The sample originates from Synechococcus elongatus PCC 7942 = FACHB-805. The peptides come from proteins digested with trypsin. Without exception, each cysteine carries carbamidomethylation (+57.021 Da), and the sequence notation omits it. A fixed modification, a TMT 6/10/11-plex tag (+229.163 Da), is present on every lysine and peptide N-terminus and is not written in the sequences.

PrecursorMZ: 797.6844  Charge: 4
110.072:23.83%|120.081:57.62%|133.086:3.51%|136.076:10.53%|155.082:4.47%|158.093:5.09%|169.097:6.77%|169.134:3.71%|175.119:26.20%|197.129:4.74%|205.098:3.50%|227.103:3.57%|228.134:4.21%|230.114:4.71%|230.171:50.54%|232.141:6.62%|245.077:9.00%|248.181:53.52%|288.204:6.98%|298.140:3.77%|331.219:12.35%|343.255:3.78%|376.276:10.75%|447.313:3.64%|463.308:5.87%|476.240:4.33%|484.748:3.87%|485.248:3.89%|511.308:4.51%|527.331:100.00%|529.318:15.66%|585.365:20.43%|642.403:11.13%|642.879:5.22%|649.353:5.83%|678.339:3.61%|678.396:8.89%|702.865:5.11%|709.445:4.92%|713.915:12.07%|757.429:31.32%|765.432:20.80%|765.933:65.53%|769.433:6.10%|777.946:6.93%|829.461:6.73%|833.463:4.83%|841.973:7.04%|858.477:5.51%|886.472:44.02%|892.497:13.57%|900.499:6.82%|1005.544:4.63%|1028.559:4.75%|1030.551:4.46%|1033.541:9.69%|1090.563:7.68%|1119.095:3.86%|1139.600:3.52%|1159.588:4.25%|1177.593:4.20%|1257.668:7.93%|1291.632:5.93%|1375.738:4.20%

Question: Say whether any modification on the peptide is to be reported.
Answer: No.

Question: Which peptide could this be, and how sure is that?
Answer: {"TPTLDEFGSNLTQQAADGKLDPVVGR": "very strong, 99%"}

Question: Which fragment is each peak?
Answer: y5 at 527.331, F immonium at 120.081, cleaved tag at 230.171, b6 at 886.472, b5 at 757.429, y1 at 175.119, y9²⁺ at 585.365, b3 at 529.318, y15²⁺ at 892.497, b1 at 331.219, y12²⁺ at 713.915, b4 at 642.403, b7 at 1033.541, int(DE) at 245.077, y11²⁺ at 678.396, b8 at 1090.563, y14²⁺ at 841.973, y13²⁺ at 777.946, y2 at 232.141, y13-NH3²⁺ at 769.433, b10 at 1291.632, a6 at 858.477, y10²⁺ at 642.879, y1-NH3 at 158.093, y14-NH3²⁺ at 833.463, int(PV) at 197.129, int(TQ) at 230.114, a7 at 1005.544, b3-H2O at 511.308, b9-H2O at 1159.588, int(NL) at 228.134, b9 at 1177.593, int(PV-CO) at 169.134, int(FG) at 205.098

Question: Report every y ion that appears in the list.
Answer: y1, y2, y5, y9, y10, y11, y12, y13, y14 and y15.